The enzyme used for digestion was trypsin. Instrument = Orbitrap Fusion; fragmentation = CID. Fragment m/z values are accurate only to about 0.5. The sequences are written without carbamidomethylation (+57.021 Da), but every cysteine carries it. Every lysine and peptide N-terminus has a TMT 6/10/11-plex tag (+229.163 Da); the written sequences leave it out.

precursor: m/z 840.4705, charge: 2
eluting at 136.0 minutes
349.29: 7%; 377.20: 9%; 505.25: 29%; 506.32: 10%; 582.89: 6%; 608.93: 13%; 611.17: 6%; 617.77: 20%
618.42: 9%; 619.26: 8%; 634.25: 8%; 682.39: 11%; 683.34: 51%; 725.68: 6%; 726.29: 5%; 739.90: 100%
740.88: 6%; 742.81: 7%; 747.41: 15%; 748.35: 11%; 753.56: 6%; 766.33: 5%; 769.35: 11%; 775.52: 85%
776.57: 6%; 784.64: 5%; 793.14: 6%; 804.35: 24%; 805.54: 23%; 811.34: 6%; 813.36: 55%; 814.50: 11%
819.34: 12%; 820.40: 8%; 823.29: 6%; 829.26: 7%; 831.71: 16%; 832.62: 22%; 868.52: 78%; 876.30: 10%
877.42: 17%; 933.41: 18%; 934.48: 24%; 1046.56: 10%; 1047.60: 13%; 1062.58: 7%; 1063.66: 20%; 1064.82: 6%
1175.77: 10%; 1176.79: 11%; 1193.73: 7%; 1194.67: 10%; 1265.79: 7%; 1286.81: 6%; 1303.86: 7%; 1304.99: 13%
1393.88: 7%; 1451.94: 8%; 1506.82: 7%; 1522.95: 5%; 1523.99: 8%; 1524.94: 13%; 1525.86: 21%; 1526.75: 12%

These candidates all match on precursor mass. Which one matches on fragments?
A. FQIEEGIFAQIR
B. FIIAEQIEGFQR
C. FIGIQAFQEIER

Choice A (FQIEEGIFAQIR). Counting the matched b and y ions gives 13 for A, 3 for B and 2 for C.

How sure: 0.99
Labelled peaks: a_1 (349.29); b_1 (377.20); b_2 (505.25); b_2 isotope (506.32); b_3 (618.42); y_5 (634.25); b_4 or y_6 (747.41); y_7 (804.35); p-H2O++ (831.71); b_5 (876.30); b_6 or y_8 (933.41); b_7 (1046.56); y_9 (1062.58); b_8 (1193.73)